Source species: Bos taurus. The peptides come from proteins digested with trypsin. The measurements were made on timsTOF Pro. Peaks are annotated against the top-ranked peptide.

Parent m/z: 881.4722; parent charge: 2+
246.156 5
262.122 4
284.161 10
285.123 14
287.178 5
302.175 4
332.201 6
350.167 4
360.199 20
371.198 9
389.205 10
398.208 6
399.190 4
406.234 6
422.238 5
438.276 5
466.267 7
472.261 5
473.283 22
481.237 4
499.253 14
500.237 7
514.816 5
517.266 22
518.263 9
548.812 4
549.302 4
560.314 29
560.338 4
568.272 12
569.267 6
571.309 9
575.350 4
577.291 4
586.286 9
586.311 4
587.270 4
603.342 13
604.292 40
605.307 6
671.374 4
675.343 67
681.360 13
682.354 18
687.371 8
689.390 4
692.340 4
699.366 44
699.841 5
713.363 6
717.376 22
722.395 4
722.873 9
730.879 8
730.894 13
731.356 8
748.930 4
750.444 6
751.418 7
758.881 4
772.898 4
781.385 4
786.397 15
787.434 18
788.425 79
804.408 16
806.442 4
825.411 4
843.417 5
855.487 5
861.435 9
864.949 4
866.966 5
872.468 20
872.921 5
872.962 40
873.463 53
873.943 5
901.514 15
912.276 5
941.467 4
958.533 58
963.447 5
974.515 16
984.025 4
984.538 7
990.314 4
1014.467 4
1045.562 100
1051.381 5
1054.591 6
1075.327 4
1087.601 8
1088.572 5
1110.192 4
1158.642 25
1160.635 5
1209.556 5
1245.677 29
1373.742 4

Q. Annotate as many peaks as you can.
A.
* 246.156 = y2
* 360.199 = y3
* 473.283 = y4
* 560.314 = y5
* 675.343 = y6
* 788.425 = y7
* 901.514 = y8
* 958.533 = y9
* 1045.562 = y10
* 1158.642 = y11
* 1245.677 = y12
* 1373.742 = y13
* 687.371 = y13++
* 730.894 = y14++
* 787.434 = y15++
* 302.175 = b3
* 389.205 = b4
* 517.266 = b5
* 604.292 = b6
* 717.376 = b7
* 804.408 = b8
* 861.435 = b9
* 974.515 = b10
* 1087.601 = b11
* 571.309 = y11-NH3++
* 284.161 = b3-H2O
* 371.198 = b4-H2O
* 499.253 = b5-H2O
* 500.237 = b5-NH3
* 586.286 = b6-H2O
* 587.270 = b6-NH3
* 699.366 = b7-H2O
* 786.397 = b8-H2O
* 843.417 = b9-H2O
* 872.468 = p-H2O++
* 872.962 = p-NH3++
* 873.463 = p-NH3++ M+1

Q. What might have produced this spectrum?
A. TSISQSISGLLDSLNAR
Confidence: 99%